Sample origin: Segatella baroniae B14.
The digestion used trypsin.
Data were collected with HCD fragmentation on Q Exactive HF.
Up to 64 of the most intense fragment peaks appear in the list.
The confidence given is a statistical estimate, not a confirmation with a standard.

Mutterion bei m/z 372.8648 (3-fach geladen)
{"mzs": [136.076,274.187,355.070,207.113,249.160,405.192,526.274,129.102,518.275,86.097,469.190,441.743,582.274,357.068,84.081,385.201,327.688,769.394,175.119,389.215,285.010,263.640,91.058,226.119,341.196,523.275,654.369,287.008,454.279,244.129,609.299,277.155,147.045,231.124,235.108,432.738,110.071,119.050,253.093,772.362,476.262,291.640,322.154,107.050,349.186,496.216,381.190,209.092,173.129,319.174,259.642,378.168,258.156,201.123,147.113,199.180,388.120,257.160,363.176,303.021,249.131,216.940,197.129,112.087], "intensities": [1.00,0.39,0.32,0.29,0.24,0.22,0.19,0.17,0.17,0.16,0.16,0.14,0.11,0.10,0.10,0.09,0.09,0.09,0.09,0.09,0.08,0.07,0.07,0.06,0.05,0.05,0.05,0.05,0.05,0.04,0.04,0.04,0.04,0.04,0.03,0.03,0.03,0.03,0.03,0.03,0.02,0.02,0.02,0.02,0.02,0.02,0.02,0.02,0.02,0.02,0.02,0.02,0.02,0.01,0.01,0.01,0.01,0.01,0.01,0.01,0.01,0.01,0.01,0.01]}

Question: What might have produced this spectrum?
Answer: AYLDKHDVR
P(correct): 0.99

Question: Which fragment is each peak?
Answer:
- 136.076: Y immonium
- 274.187: y2
- 207.113: a2
- 249.160: internal YL-CO
- 526.274: y4
- 86.097: L/I immonium
- 441.743: y7++
- 84.081: K-NH3 immonium
- 385.201: y6++
- 327.688: y5++
- 769.394: y6
- 175.119: y1
- 389.215: y3
- 263.640: y4++
- 523.275: y8++
- 654.369: y5
- 244.129: internal DK
- 277.155: internal YL
- 235.108: b2
- 432.738: y7-H2O++
- 110.071: H immonium
- 253.093: internal HD
- 349.186: y8+++
- 496.216: internal DKHD
- 381.190: internal DKH
- 319.174: y5-NH3++
- 257.160: y2-NH3
- 112.087: R-NH3 immonium